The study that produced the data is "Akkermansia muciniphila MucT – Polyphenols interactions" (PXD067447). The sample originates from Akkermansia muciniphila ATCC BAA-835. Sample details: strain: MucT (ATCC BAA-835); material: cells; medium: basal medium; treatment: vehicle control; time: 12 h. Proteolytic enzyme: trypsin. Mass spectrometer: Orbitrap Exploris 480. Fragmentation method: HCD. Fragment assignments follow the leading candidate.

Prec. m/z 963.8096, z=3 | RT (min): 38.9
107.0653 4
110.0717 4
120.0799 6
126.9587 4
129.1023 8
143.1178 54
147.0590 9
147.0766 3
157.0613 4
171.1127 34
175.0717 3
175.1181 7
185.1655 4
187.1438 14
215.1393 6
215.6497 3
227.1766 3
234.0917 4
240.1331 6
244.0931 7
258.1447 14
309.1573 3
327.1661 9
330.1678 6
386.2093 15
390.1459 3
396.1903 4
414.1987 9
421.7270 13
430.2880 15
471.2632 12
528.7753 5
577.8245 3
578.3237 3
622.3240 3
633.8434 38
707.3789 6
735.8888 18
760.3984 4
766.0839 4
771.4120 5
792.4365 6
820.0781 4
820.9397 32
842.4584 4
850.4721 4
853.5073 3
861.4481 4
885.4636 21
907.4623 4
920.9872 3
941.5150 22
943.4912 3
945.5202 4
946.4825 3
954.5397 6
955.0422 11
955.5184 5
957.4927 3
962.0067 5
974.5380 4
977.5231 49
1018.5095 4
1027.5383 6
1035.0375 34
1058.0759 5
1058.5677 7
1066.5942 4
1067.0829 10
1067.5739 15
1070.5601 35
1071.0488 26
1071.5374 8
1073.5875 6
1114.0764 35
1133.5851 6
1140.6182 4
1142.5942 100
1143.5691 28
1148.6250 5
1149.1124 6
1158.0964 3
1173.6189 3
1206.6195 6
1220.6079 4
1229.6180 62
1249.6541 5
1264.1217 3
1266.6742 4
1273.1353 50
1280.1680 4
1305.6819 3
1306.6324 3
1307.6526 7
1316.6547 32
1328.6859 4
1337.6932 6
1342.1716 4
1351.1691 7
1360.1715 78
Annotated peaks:
  175.1181 y1
  430.2880 y3
  215.6497 y3^2
  771.4120 y6
  386.2093 y6^2
  842.4584 y7
  421.7270 y7^2
  941.5150 y8
  471.2632 y8^2
  528.7753 y9^2
  1266.6742 y11
  633.8434 y11^2
  707.3789 y12^2
  735.8888 y13^2
  792.4365 y14^2
  820.9397 y15^2
  885.4636 y16^2
  977.5231 y18^2
  1035.0375 y19^2
  1070.5601 y20^2
  1114.0764 y21^2
  1142.5942 y22^2
  1229.6180 y23^2
  1273.1353 y24^2
  1316.6547 y25^2
  1360.1715 y26^2
  171.1127 b2
  258.1447 b3
  1249.6541 y11-17
  1133.5851 y22-18^2
  1220.6079 y23-18^2
  1264.1217 y24-18^2
  1351.1691 y26-18^2
  240.1331 b3-18
  327.1661 b4-18
  414.1987 b5-18
  143.1178 a2
  147.0766 internal SS-28
  157.0613 internal SS-18
  175.0717 internal SS
  390.1459 internal C(pam)GSA
  120.0799 imm F
Best candidate: AVSSSC(pam)GSADALEGLGFPLDVAPEDVRR (0.90)
Calculated monoisotopic mass: 2888.3974 Da; Taxon: Akkermansia muciniphila; Neutral mass: 2888.407 Da